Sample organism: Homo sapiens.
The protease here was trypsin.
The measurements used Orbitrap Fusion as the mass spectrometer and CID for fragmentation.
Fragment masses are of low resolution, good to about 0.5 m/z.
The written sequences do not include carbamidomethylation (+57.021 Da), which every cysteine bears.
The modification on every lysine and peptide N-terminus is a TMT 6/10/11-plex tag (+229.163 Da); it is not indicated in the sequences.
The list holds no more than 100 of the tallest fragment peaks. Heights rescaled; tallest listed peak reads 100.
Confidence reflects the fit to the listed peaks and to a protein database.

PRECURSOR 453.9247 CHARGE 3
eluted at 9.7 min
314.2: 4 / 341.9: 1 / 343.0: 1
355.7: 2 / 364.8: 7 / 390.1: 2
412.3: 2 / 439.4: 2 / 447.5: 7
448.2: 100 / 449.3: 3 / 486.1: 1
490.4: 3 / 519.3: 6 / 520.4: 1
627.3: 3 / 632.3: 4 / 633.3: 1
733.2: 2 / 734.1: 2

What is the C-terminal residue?
R = arginine.

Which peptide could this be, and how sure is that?
FIHTLESQR - 0.99

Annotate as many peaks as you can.
519.3 y(4) | 632.3 y(5) | 490.4 b(2) | 627.3 b(3) | 314.2 b(3)++ | 364.8 b(4)++ | 355.7 b(4)-H2O++ | 448.2 precursor-H2O+++ | 520.4 y(4) 13C | 633.3 y(5) 13C

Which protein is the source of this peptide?
Plexin-B1 (PLXNB1, O43157), residues 1619 to 1627.

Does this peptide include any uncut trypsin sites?
There are none.

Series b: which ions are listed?
b2, b3 and b4.